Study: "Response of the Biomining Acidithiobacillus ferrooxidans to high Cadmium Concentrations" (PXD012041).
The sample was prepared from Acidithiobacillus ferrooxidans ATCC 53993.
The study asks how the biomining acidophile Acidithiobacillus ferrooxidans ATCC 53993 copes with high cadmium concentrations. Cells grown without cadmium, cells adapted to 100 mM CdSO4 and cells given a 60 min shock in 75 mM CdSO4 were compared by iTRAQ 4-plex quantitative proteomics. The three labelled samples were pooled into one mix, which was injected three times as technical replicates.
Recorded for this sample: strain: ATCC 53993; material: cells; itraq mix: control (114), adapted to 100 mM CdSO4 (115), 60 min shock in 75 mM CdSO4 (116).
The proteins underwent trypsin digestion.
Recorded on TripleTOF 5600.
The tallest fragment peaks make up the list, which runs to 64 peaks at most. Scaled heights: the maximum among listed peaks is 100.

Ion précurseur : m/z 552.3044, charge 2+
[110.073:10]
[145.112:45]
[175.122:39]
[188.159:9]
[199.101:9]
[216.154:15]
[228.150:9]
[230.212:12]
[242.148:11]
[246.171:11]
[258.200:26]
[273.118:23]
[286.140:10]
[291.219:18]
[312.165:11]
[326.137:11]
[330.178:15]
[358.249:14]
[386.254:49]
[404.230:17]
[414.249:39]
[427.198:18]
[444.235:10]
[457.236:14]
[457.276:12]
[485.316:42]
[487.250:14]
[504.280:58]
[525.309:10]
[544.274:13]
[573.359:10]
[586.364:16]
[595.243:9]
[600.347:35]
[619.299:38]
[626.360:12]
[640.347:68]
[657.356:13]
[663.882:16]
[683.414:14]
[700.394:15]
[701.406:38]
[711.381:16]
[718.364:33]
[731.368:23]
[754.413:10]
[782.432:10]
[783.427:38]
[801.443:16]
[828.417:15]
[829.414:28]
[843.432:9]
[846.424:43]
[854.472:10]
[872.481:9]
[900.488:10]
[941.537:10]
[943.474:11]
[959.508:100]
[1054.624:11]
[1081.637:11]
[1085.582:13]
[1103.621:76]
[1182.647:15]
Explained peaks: 175.122 = y1 +R | 504.280 = y4 +TLD | 619.299 = y5 +D | 718.364 = y6 +V | 846.424 = y7 +Q | 386.254 = b2 +(itraq4)-LQ | 485.316 = b3 +V | 600.347 = b4 +D | 701.406 = b5 +T | 273.118 = y2-NH3 | 487.250 = y4-NH3 | 828.417 = y7-H2O | 829.414 = y7-NH3 | 1103.621 = parent
Top candidate: (itraq4)-LQVDTLDR (very high, 99%)
Modifications: an iTRAQ 4-plex tag on the N-terminus
Intensity explained: 38%
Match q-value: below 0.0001
Precursor neutral mass: 1102.594 Da